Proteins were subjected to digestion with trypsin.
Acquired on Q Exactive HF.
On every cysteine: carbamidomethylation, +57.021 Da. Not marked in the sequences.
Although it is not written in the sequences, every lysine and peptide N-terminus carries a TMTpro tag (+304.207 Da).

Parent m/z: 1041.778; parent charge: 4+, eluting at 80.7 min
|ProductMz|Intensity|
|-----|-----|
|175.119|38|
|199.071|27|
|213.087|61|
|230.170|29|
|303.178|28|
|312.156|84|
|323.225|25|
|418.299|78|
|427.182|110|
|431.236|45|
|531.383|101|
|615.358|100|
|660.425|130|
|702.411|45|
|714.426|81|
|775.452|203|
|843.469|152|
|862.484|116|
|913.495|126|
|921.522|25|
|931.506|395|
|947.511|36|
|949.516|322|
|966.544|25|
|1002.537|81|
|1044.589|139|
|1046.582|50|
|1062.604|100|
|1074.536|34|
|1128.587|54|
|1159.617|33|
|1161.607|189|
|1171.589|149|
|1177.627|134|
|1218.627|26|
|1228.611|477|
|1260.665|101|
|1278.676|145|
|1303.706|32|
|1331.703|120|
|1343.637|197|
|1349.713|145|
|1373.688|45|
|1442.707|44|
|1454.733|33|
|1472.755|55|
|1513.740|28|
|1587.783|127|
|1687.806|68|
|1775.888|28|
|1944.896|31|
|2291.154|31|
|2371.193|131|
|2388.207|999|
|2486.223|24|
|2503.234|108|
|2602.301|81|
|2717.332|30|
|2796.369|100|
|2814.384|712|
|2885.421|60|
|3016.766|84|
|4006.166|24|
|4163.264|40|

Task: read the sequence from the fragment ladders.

The precursor at m/z 1041.778 with charge 4+ has a neutral mass of 4163.083 Da.

From the C-terminus, the y series, with water plus one proton (19.018) as its origin:
y1 175.119: +156.101 = R
y2 303.178: +128.059 = Q
y3 431.236: +128.058 = Q
y5 615.358: +184.122 = tentatively A + L/I, order unknown
y6 714.426: +99.068 = V
y7 843.469: +129.043 = E
y9 1074.536: +231.067 = tentatively A + C(+57.02), order unknown
y10 1171.589: +97.053 = P
y11 1228.611: +57.022 = G
y12 1343.637: +115.026 = D
y13 1442.707: +99.070 = V
y14 1513.740: +71.033 = A
y16 1687.806: +174.066 = maybe S + S
The gap from the last y ion to the whole peptide (MH+) is 2476.28, which corresponds to a gap (residues unknown)

b series, read from the N-terminus, starting from a proton (1.007):
b1 418.299: +417.292 = L/I with the terminal +304.21
b2 531.383: +113.084 = L/I
b3 660.425: +129.042 = E
b4 775.452: +115.027 = D
b5 862.484: +87.032 = S
b6 949.516: +87.032 = S
b7 1062.604: +113.088 = L/I
b8 1177.627: +115.023 = D
b9 1278.676: +101.049 = T
b10 1349.713: +71.037 = A
b ion 1775.888: +426.175 = a gap (residues unknown)

The complement of y 1687.806 lies 701.40 from b 1775.888: a gap (residues unknown)

Sequence with mass gaps: LLEDSSLDTA[426.175 Da][701.40 Da][174.066 Da]AVDGP[231.067 Da]EV[184.122 Da]QQR. L = Leu or Ile.

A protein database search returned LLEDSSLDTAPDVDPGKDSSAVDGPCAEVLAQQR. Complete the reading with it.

The gap of 426.175 is PDVD, calculated 426.175.
The gap of 701.40 is PGK[TMTpro]D, calculated 701.403.
The gap of 174.066 is SS, calculated 174.064.
The gap of 231.067 is C[Carbamidomethyl]A, calculated 231.068.
The gap of 184.122 is LA, calculated 184.121.
Whole peptide: calculated 4163.083 Da, measured 4163.083.

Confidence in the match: 99%
Matched peaks: y11 = 1228.611; b6-H2O = 931.506; b6 = 949.516; b4 = 775.452; y12 = 1343.637; y7 = 843.469; y10 = 1171.589; b10 = 1349.713; b9 = 1278.676; b7-H2O = 1044.589; b8 = 1177.627; y20-H2O = 2371.193; b3 = 660.425; b10-H2O = 1331.703; b5 = 862.484; PDVD internal = 427.182; b2 = 531.383; b9-H2O = 1260.665; y5 = 615.358; b7 = 1062.604; PDV internal = 312.156; y6 = 714.426; b1 = 418.299; y16 = 1687.806; PD internal = 213.087; y3 = 431.236; DPGK internal = 702.411; y13 = 1442.707; y1 = 175.119; y9 = 1074.536; b8-H2O = 1159.617; y2 = 303.178; y14 = 1513.740; b14 = 1775.888; a6 = 921.522; y21-H2O = 2486.223